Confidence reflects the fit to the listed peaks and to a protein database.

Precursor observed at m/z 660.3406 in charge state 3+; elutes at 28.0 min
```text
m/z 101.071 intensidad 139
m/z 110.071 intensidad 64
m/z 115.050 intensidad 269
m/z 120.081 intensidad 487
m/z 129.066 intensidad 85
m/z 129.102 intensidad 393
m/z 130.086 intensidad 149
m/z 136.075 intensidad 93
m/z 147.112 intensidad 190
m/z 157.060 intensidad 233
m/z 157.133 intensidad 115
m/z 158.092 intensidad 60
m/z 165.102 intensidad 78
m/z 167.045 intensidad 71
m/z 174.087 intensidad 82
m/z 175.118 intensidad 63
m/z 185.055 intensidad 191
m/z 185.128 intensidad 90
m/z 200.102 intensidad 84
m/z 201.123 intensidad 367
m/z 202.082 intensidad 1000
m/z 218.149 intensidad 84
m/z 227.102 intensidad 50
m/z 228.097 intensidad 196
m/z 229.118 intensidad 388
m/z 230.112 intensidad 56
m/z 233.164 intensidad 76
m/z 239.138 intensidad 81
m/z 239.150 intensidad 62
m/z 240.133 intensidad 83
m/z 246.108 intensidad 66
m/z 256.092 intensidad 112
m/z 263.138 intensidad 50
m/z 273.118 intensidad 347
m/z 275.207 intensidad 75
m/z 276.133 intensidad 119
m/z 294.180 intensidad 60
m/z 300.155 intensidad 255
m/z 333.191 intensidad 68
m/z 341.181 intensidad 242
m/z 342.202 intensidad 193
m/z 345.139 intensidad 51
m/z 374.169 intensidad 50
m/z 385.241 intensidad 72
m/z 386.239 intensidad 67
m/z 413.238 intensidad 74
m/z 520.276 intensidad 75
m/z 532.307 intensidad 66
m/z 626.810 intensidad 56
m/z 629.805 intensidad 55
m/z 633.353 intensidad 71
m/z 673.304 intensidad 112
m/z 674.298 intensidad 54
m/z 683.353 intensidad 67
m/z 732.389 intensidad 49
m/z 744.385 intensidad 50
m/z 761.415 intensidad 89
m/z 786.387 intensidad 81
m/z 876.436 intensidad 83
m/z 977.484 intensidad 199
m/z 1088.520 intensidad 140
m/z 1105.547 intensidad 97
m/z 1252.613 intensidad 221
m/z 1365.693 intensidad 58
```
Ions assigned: 147.11 y(1) +K | 275.21 y(2) +K | 532.31 y(4) +EQ | 633.35 y(5) +T | 761.42 y(6) +Q | 876.44 y(7) +D | 977.48 y(8) +T | 1105.55 y(9) +Q | 1252.61 y(10) +F | 626.81 y(10)^2+ | 1365.69 y(11) +I | 683.35 y(11)^2+ | 202.08 b(2) +SN | 273.12 b(3) +A | 129.10 y(1)-H2O | 130.09 y(1)-NH3 | 386.24 y(3)-NH3 | 744.39 y(6)-NH3 | 1088.52 y(9)-NH3 | 185.06 b(2)-NH3 | 256.09 b(3)-NH3 | 174.09 a(2) | 157.13 int(AL-CO) | 185.13 int(AL) | 201.12 int(LD-CO) | 229.12 int(LD) | 230.11 int(QT) | 276.13 int(FQ) | 300.16 int(ALD) | 342.20 int(LDI) | 345.14 int(QTD) | 413.24 int(ALDI) | 101.07 imm Q | 120.08 imm F
Likeliest peptide: SNALDIIFQTDQTEQKK (high)
Molecular formula: C85H139N23O31; Calculated mass: 1978.0007 Da; Matched intensity: 69%; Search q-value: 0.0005; Observed mass: 1978.000 Da; Order not fixed by the main ion series: S1-N2, L4-I6, E14-Q15

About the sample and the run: Sample source (organism): Equus caballus. Experimental condition: material: synovial fluid; extract: ProteoMiner depleted. The protein sample was treated with trypsin for digestion. Data were collected on Q Exactive.